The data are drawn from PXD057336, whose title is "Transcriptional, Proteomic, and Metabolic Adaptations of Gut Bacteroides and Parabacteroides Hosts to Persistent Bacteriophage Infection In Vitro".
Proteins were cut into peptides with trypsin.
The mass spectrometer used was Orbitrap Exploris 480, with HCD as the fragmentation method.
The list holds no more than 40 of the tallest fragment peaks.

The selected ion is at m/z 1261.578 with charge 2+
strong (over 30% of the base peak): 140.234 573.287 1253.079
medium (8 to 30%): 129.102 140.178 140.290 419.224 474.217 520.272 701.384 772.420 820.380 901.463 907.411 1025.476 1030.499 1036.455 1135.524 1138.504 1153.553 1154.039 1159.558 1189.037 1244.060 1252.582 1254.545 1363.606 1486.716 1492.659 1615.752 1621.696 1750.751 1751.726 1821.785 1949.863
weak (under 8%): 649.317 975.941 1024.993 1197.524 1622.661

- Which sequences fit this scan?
  SEKEVKAEEENNVESGNETGNTK
Match confidence: near certain
Lower-ranked matches: none in contention

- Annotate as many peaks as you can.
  {"precursor-17^2": 1253.079, "b5": 573.287, "precursor-18^2": 1252.582, "y9": 907.411, "y10": 1036.455, "b4": 474.217, "y17": 1821.785, "y5": 520.272, "b7": 772.420, "b14": 1615.752, "y1-18": 129.102, "b6": 701.384, "y4": 419.224, "b8": 901.463, "y13": 1363.606, "b13": 1486.716, "y8": 820.380, "b9": 1030.499, "y21^2": 1153.553, "b10": 1159.558, "y14": 1492.659, "y15": 1621.696, "y16": 1750.751, "y18": 1949.863, "y11": 1135.524, "y6": 649.317}

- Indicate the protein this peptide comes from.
  ATP-dependent zinc metalloprotease FtsH (ftsH_2, A0A6N2W4Y3, Bacteroides intestinalis), residues 659 to 681 (not unique: other genes encoding it, 1).

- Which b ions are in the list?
  b4, b5, b6, b7, b8, b9, b10, b13 and b14.

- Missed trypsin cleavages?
  It contains 2, located after K3 and K6.

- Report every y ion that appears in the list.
  y4, y5, y6, y8, y9, y10, y11, y13, y14, y15, y16, y17, y18 and y21.